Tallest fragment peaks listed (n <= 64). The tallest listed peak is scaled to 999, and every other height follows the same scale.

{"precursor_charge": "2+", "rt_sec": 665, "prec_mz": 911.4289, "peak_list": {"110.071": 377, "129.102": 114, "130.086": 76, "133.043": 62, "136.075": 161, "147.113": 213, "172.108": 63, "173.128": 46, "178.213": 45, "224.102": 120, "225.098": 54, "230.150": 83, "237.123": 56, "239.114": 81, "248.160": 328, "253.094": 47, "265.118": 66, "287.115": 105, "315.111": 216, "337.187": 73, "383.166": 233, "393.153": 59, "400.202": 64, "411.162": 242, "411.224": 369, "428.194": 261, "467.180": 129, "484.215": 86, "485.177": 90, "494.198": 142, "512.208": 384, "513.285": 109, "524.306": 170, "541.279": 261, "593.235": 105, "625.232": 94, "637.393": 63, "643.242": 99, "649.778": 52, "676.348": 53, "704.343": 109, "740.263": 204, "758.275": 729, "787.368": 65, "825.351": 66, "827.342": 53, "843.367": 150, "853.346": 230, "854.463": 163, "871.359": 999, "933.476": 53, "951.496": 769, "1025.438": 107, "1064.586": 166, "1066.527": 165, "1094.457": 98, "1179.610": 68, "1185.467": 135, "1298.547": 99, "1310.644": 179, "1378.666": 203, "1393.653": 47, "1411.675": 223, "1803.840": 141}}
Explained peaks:
110.071	H immonium
129.102	y1-H2O
130.086	y1-NH3
133.043	C(cam) immonium
136.075	Y immonium
147.113	y1
225.098	internal DH-CO
230.150	y2-H2O
237.123	internal YT-CO
239.114	internal HT
248.160	y2
253.094	internal DH
265.118	internal YT
315.111	internal PGC[+57.0215]
383.166	a4
393.153	b4-H2O
411.162	b4
411.224	y3
428.194	internal IPGC[+57.0215]
484.215	a5
485.177	internal DHTM
494.198	b5-H2O
512.208	b5
524.306	y4
541.279	internal PGC[+57.0215]LL
593.235	b11++
637.393	y5
649.778	b12++
704.343	internal PGC[+57.0215]LLY
740.263	b7-H2O
758.275	b7
843.367	a8
853.346	b8-H2O
871.359	b8
933.476	y8-H2O
951.496	y8
1025.438	b10
1064.586	y9
1179.610	y10
1185.467	b11
1298.547	b12
1310.644	y11
Best match: TGDHTMDIPGC[+57.0215]LLYTK
Certainty: confident
Close rivals: none
Mods: carbamidomethylation on C11
Calculated mass: 1820.8437 Da
Bond coverage: 11 of 15
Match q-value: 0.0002
Order taken from the database: T1-H4, P9-G10

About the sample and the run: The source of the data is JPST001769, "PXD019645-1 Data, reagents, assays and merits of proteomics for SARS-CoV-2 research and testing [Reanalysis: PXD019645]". Peptides were generated by digestion with trypsin. Instrument of acquisition: Orbitrap Fusion Lumos.